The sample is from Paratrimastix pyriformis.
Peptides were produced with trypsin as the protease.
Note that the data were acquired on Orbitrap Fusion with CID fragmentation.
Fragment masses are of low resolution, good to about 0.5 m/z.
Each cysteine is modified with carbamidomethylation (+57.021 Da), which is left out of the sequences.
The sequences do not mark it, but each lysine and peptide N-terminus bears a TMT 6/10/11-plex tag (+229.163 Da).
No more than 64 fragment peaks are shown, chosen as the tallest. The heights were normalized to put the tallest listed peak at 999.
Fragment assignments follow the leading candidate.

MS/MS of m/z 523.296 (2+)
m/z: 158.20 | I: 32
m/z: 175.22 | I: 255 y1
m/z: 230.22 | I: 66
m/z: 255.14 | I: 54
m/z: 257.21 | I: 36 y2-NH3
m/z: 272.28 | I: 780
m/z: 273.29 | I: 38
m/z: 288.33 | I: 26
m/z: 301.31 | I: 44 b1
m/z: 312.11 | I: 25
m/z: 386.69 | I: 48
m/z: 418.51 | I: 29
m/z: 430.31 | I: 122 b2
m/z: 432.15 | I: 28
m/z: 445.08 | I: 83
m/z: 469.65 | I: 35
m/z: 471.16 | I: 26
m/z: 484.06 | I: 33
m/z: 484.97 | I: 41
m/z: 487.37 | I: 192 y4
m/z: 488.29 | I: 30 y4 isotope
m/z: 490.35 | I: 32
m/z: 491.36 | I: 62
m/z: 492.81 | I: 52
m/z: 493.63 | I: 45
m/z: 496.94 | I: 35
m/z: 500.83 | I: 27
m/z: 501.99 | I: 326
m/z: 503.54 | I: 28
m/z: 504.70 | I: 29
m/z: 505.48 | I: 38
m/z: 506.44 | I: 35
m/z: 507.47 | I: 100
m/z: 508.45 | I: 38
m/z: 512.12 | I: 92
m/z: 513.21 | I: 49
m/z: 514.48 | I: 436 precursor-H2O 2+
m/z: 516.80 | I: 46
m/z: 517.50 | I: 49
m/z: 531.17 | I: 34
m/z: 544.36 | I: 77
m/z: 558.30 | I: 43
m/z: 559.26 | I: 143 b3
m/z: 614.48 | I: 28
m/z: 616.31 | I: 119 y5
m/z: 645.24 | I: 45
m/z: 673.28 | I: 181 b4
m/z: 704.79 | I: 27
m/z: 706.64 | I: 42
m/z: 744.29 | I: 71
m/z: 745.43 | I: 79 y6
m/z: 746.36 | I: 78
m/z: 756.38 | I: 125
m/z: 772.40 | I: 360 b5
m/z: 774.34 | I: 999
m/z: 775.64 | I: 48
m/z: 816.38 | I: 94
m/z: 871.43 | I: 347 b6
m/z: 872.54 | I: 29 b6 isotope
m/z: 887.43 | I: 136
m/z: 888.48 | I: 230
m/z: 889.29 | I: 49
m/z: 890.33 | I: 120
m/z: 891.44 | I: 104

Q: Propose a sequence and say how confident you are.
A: AEENVVR (confident)

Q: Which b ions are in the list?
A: b1, b2, b3, b4, b5 and b6.

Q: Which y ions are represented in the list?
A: y1, y4, y5 and y6.